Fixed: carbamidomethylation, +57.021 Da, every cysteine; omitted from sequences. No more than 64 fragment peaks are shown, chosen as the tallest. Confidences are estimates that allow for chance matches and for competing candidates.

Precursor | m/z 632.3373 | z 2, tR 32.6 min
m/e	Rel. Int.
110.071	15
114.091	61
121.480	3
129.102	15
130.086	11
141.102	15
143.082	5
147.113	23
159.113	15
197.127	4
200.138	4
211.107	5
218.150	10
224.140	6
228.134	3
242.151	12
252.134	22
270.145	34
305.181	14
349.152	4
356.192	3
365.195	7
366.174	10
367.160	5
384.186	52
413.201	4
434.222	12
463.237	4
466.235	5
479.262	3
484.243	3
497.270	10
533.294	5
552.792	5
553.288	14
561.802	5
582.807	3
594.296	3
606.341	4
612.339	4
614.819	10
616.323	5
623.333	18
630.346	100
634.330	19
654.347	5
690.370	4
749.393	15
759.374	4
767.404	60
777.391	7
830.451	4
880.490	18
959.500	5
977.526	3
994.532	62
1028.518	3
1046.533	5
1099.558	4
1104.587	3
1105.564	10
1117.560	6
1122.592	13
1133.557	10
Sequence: (ac)-VQNIHPVESAK (0.99)
Mods: acetylation on the N-terminus
Molecular formula: C55H90N16O18
Precursor error: -1.5 ppm
Protein match: Nucleobindin-2 (NUCB2, P80303)
Position in protein: 34-44
Organism: Homo sapiens
Observed mass: 1262.660 Da
Labelled peaks: {"imm H": 110.07, "a1+": 114.09, "y1-H2O+": 129.10, "y1-NH3+": 130.09, "y1+": 147.11, "int PV": 197.13, "y2-H2O+": 200.14, "y2+": 218.15, "int NI": 228.13, "a2+": 242.15, "b2-H2O+": 252.13, "b2+": 270.15, "y3+": 305.18, "a3+": 356.19, "int NIH": 365.20, "b3-H2O+": 366.17, "b3-NH3+": 367.16, "b3+": 384.19, "int PVES": 413.20, "y4+": 434.22, "b4-H2O+": 479.26, "int PVESA": 484.24, "b4+": 497.27, "y5+": 533.29, "y10-H2O++": 552.79, "y10-NH3++": 553.29, "y10++": 561.80, "y6-H2O+": 612.34, "b5-H2O+": 616.32, "parent-H2O++": 623.33, "y6+": 630.35, "b5+": 634.33, "y7-H2O+": 749.39, "y7+": 767.40, "b7+": 830.45, "y8+": 880.49, "b8+": 959.50, "y9+": 994.53, "b9-H2O+": 1028.52, "b9+": 1046.53, "b10-H2O+": 1099.56, "y10-H2O+": 1104.59, "y10-NH3+": 1105.56, "b10+": 1117.56, "y10+": 1122.59}

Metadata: Source organism: Homo sapiens. Protease for the digest: trypsin. The spectra were recorded with HCD fragmentation.